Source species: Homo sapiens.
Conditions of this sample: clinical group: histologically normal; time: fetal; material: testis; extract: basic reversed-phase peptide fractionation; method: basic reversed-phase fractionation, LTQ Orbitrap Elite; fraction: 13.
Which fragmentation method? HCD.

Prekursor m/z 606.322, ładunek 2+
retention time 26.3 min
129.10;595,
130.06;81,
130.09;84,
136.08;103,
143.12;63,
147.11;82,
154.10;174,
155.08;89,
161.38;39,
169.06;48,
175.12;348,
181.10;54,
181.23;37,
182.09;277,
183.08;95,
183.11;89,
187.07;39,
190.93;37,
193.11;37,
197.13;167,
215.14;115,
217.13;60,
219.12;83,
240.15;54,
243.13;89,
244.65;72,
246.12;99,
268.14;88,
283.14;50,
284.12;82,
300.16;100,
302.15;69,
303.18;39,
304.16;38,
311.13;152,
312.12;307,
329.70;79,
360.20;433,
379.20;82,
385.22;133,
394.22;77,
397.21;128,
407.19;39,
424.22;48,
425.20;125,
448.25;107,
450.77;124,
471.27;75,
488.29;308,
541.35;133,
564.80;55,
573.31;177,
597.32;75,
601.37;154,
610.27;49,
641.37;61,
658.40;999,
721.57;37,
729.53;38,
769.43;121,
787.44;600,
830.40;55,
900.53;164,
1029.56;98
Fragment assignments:
175.12 y1
303.18 y2
360.20 y3
488.29 y4
601.37 y5
658.40 y6
329.70 y6^2
787.44 y7
394.22 y7^2
900.53 y8
450.77 y8^2
1029.56 y9
183.08 b2
312.12 b3
425.20 b4
471.27 y4-17
641.37 y6-17
769.43 y7-18
385.22 y7-18^2
407.19 b4-18
155.08 a2
284.12 a3
397.21 a4
597.32 p-18^2
169.06 int(EG-18)
187.07 int(EG)
215.14 int(EI-28)
243.13 int(EI)
300.16 int(IEG)
Peptide call: [Gln->pyro-Glu]-QAEIEGLKGQR
Est. probability: 99%
Mods: cyclisation to pyroglutamate on the N-terminus | Protein: Keratin, type II cytoskeletal 8 (KRT8, P05787) | Position in protein: 318-328 | Neutral mass: 1210.629 Da | Residues whose order the peaks leave open: Q1-A2